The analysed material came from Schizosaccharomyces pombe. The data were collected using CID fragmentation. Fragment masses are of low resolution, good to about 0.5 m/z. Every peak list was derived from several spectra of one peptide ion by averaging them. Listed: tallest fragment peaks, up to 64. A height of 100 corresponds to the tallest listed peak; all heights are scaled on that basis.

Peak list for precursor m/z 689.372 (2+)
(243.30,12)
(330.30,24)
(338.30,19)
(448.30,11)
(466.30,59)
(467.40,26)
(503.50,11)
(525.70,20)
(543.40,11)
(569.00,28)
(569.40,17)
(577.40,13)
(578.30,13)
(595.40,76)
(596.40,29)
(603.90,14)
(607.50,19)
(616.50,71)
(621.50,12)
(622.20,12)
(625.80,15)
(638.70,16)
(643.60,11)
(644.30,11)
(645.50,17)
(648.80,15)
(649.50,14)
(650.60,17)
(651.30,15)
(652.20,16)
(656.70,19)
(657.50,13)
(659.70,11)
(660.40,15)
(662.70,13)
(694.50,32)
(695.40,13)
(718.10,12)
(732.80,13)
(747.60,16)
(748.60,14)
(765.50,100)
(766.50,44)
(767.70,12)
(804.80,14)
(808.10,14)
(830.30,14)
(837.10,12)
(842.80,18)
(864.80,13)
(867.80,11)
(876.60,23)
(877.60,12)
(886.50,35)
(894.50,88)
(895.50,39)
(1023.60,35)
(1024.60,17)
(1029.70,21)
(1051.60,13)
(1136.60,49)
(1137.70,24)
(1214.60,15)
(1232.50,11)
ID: QLLEEAVERYK
ID confidence: high, 99%
Close rivals: none found
Elemental formula: C61H100N16O20; Calculated mass: 1376.7300 Da; Explained intensity: 51%
Fragment assignments: 765.50 -> y6; 894.50 -> y7; 595.40 -> y4; 616.50 -> b10++ or y10-H2O++; 466.30 -> y3; 1136.60 -> y9; 766.50 -> y6 13C; 895.50 -> y7 13C; 1023.60 -> y8; 694.50 -> y5; 569.00 -> y9++; 1137.70 -> y9 13C; 338.30 -> b3-NH3; 1024.60 -> y8 13C; 1214.60 -> b10-NH3; 577.40 -> y4-H2O; 695.40 -> y5 13C; 1051.60 -> b9-NH3